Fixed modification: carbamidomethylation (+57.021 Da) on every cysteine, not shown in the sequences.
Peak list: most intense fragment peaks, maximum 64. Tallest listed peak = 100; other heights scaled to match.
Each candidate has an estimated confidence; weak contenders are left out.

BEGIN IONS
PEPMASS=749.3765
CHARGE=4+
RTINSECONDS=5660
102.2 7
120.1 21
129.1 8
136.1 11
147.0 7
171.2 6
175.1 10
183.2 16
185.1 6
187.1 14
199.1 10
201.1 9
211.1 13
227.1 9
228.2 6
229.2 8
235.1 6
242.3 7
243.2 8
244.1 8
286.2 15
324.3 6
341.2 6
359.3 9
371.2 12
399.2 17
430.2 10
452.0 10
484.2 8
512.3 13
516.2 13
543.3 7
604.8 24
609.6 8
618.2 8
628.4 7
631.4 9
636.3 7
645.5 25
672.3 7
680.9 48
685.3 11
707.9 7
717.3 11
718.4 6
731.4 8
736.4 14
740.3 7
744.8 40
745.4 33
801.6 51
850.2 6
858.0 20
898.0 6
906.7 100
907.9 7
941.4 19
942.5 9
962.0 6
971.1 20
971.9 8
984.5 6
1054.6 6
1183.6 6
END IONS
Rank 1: LGDLIGEQDIEPLLQAANSDRDDAQAAR (firm)
Modified residues: none
Monoisotopic mass: 2993.4690 Da
Error: +2.6 ppm
Matched intensity: 53%
Cleavages seen: 15 of 27
Explained peaks:
906.7: y17²⁺
801.6: y15²⁺
680.9: y13²⁺
645.5: y12²⁺
604.8: y17³⁺
971.1: y18²⁺
858.0: y16²⁺
941.4: b9
399.2: b4
286.2: b3
516.2: y5
512.3: b5
371.2: a4
685.3: y19³⁺
175.1: y1
452.0: y8²⁺
942.5: b9 M+1
631.4: y6
484.2: a5
1183.6: b11
171.2: b2
1054.6: b10
962.0: y18-H2O²⁺

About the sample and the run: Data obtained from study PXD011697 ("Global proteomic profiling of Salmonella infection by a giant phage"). Species: Salmonella phage SPN3US. Conditions of this sample: material: cells; medium: M9CA medium with glucose. Protease: trypsin. Instrument used: Orbitrap Fusion Lumos. MS2 resolution: low (0.5 m/z tolerance).